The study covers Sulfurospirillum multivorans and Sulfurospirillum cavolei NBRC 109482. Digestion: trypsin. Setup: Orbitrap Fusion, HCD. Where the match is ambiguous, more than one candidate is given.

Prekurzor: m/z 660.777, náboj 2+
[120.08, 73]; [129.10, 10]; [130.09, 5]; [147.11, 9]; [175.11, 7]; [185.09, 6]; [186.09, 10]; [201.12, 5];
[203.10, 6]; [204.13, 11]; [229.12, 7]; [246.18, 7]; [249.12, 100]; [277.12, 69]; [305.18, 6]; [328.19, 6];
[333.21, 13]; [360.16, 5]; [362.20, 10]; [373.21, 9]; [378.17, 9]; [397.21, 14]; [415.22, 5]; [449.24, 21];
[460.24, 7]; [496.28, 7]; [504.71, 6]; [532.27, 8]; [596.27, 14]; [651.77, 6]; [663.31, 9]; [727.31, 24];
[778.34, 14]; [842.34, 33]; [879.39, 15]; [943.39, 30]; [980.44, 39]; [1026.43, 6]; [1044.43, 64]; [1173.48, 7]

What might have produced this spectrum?
FETTDMM(ox)SGTGK
Probability correct: 95%
Alternatives: -

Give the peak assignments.
249.12 = a2; 120.08 = Imm-F; 277.12 = b2; 1044.43 = y10; 980.44 = y10-CH4SO; 842.34 = y8; 943.39 = y9; 727.31 = y7; 449.24 = y5; 879.39 = y9-CH4SO; 778.34 = y8-CH4SO; 596.27 = y6; 204.13 = y2; 362.20 = y4; 129.10 = y1-H2O; 378.17 = b3; 663.31 = y7-CH4SO; 147.11 = y1; 532.27 = y6-CH4SO; 1173.48 = y11; 175.11 = TT-CO internal; 185.09 = TT-H2O internal; 1026.43 = y10-H2O; 203.10 = TT internal; 305.18 = y3; 651.77 = parent-H2O++; 360.16 = b3-H2O; 130.09 = y1-NH3

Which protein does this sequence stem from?
Flagellin (SMUL_3194, A0AA86AP01, Sulfurospirillum multivorans), residues 174 to 185.

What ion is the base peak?
m/z: 249.12 | Ion: a2 | Description: the first 2 residues (FE), charge 1+, minus CO

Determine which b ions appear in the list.
b2 and b3.